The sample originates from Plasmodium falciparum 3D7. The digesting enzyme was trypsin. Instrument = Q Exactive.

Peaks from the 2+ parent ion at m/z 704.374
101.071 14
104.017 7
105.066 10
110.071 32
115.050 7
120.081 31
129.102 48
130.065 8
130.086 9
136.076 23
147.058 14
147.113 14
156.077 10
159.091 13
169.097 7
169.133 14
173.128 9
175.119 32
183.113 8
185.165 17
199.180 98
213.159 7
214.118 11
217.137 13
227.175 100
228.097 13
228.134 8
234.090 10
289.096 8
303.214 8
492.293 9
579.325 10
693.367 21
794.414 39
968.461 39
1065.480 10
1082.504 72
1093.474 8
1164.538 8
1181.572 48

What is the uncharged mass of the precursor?
Evaluating 2 × (m/z − 1.00728) gives 1406.733 Da.

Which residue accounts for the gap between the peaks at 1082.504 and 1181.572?
The gap comes to 99.068. The residue that fits is valine (V), residue mass 99.068.

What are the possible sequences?
ILVNC(pam)TNSGFIR
Confidence in the match: 90%

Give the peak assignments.
* 227.175 = b2
* 199.180 = a2
* 1082.504 = y9
* 1181.572 = y10
* 968.461 = y8
* 794.414 = y7
* 175.119 = y1
* 120.081 = imm. F
* 693.367 = y6
* 185.165 = int LV-28
* 214.118 = int VN
* 1065.480 = y9-17
* 579.325 = y5
* 492.293 = y4
* 1164.538 = y10-17
* 289.096 = int NC(pam)
* 213.159 = int LV

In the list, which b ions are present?
b2.

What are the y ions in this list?
y1, y4, y5, y6, y7, y8, y9 and y10.